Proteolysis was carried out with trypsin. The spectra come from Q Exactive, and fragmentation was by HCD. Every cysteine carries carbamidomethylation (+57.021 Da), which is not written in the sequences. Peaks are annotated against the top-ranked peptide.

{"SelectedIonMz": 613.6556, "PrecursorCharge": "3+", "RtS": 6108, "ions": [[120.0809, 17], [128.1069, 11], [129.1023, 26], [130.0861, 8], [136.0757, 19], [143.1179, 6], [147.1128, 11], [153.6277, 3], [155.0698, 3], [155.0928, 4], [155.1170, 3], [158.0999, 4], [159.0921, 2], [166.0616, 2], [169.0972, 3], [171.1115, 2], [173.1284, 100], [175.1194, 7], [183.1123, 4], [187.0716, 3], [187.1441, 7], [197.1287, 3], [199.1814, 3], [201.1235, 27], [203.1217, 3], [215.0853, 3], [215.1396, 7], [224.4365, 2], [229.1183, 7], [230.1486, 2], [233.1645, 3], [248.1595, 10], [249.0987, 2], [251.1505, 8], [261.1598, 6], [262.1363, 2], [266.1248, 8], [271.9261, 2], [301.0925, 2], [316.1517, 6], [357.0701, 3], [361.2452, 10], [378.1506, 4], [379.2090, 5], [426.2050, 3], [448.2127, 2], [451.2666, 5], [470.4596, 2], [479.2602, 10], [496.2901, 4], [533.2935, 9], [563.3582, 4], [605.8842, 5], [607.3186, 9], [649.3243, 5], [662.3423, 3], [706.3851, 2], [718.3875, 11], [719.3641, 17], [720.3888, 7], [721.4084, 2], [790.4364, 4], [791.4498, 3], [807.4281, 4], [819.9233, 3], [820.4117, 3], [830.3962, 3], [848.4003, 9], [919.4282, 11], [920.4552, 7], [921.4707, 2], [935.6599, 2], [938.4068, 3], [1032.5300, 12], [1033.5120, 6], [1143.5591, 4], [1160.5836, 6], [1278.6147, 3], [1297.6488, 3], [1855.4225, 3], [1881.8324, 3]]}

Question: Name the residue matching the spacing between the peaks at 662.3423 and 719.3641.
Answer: Peak-to-peak difference 57.0218; matches glycine (G), residue mass 57.0215.

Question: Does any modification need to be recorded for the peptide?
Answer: No, nothing to report.

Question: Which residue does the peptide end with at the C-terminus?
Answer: K, that is, lysine.

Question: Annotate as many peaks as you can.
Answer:
129.1023	y1-H2O
130.0861	y1-NH3
147.1128	y1
173.1284	a2
183.1123	b2-H2O
187.0716	internal EG
187.1441	internal LT-CO
197.1287	internal LT-H2O
201.1235	b2
215.1396	internal LT
229.1183	internal DI
230.1486	y2-H2O
248.1595	y2
251.1505	internal LH
266.1248	internal HQ
316.1517	b3
361.2452	y3
379.2090	internal LHQ
479.2602	internal DILH
496.2901	b9++
533.2935	y5
649.3243	y12++
662.3423	y6
719.3641	y7
807.4281	b7
819.9233	y15++
830.3962	y8-H2O
848.4003	y8
919.4282	y9
1032.5300	y10
1143.5591	y11-NH3
1160.5836	y11
1297.6488	y12

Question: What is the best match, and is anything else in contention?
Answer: TVDILHQLAEGEGDLTK
ID confidence: confident, 99%

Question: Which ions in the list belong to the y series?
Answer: y1, y2, y3, y5, y6, y7, y8, y9, y10, y11, y12 and y15.

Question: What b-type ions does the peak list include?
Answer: b2, b3, b7 and b9.

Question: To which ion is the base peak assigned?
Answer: That's a2 at m/z 173.1284, in other words the first 2 residues (TV), charge 1+, minus CO.

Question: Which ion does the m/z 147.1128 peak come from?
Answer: Ion y1 is the peak at m/z 147.1128: the last residue (K), charge 1+.